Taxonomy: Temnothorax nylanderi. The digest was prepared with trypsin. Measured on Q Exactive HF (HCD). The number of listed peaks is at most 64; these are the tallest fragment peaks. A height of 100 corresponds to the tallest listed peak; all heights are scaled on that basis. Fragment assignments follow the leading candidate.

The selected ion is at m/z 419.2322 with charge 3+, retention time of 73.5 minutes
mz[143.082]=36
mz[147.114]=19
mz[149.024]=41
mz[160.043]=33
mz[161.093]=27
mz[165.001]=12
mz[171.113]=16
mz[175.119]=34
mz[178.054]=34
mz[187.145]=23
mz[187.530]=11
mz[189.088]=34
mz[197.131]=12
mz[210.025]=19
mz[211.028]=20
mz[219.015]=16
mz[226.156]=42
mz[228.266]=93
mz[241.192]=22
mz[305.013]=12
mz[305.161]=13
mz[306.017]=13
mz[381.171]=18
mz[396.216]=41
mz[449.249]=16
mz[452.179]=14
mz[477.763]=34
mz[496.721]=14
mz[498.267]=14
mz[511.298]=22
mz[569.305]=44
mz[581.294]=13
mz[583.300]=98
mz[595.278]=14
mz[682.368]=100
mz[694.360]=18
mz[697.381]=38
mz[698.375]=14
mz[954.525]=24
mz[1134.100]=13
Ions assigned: 147.11 -> y1 +K, 511.30 -> y4 +H(+57.02)GL, 697.38 -> y5 +W, 449.25 -> y7²⁺ +SI, 954.53 -> y8 +G, 477.76 -> y8²⁺, 189.09 -> b2 +ST, 161.09 -> a2
Peptide call: STLGSIWH(+57.02)GLK (more likely than not, 70%)
Neutral mass: 1254.675 Da